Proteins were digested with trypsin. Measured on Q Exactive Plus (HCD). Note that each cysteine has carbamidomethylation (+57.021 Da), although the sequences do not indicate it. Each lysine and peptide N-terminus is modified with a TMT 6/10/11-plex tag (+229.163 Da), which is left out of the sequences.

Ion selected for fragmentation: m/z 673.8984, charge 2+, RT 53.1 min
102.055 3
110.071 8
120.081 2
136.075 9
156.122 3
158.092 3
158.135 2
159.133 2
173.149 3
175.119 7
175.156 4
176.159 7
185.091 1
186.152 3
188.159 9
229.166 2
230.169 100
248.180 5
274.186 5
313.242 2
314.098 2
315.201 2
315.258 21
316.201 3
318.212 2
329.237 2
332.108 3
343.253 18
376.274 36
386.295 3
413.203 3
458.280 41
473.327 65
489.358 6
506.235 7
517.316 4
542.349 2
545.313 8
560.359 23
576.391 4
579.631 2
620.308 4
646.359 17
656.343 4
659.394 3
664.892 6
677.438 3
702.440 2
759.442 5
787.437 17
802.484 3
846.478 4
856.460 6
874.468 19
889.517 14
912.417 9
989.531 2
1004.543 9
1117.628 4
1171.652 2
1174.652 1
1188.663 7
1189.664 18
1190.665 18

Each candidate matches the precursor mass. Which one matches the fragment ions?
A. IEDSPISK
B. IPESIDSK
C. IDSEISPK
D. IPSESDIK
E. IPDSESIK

C
A count of matched b and y ions gives 4 for A, 3 for B, 11 for C, 4 for D and 5 for E.

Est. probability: 0.99
Interpreted peaks: [(102.055, "imm(E)"), (185.091, "SP internal"), (230.169, "intact tag"), (314.098, "DSE-H2O internal"), (315.258, "a_1"), (332.108, "DSE internal"), (343.253, "b_1"), (376.274, "y_1"), (458.280, "b_2"), (473.327, "y_2"), (517.316, "a_3"), (542.349, "y_3-H2O"), (545.313, "b_3"), (560.359, "y_3"), (656.343, "b_4-H2O"), (664.892, "p-H2O 2+"), (759.442, "a_5"), (787.437, "b_5"), (802.484, "y_5"), (846.478, "a_6"), (856.460, "b_6-H2O"), (874.468, "b_6"), (889.517, "y_6"), (1004.543, "y_7")]